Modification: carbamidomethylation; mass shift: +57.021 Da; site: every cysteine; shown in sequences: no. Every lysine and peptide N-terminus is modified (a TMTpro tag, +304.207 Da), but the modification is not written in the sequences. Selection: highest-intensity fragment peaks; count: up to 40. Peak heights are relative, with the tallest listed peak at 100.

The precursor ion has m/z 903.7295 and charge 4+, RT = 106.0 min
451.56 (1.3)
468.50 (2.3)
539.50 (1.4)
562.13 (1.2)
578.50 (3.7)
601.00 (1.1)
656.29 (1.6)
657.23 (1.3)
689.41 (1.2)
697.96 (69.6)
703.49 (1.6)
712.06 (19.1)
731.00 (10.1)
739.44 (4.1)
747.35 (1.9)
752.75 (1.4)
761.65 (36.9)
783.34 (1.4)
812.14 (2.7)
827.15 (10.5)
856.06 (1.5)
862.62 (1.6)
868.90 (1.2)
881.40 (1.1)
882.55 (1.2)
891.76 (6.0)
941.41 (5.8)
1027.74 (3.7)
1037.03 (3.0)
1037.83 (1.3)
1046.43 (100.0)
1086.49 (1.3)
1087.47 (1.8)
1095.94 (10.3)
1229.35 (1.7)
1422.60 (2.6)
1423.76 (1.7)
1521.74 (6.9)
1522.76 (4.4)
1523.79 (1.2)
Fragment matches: {"1046.43": "y16²⁺", "697.96": "y16³⁺", "761.65": "b11²⁺", "712.06": "b10²⁺", "827.15": "y12²⁺", "1095.94": "y17²⁺", "731.00": "y17³⁺", "1521.74": "b11", "891.76": "y13²⁺", "941.41": "y14²⁺", "1522.76": "b11 iso1", "739.44": "b4", "578.50": "b7²⁺", "1027.74": "b6", "1037.03": "y16-H2O²⁺", "1422.60": "b10", "468.50": "b1", "1423.76": "b10 iso1"}
First choice: YASICQQN[Ammonia-loss]GIVPIVEPEILPDGDHDLK (0.70)

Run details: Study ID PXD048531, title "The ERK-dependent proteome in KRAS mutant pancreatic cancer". The analysed material came from Homo sapiens. Urea lysis, reduction/alkylation, LysC/trypsin digestion, TMTpro 16-plex labelling, high-pH RP fractionation (24 proteome fractions; Fe-NTA then TiO2 phosphoenrichment), nanoLC C18 120 min on Orbitrap Fusion Lumos, SPS-MS3 for proteome, HCD MS2 for phosphoproteome. Sample details: material: cultured cells; health: pancreatic ductal adenocarcinoma (KRAS mutant); extract: total peptides (global proteome); multiplexed conditions: SCH772984 1 uM vs vehicle (DMSO), 1 h and 24 h; fraction: 15. Digestion was done with trypsin. Spectra were recorded on Orbitrap Fusion Lumos using CID fragmentation. Fragment m/z values are accurate only to about 0.5.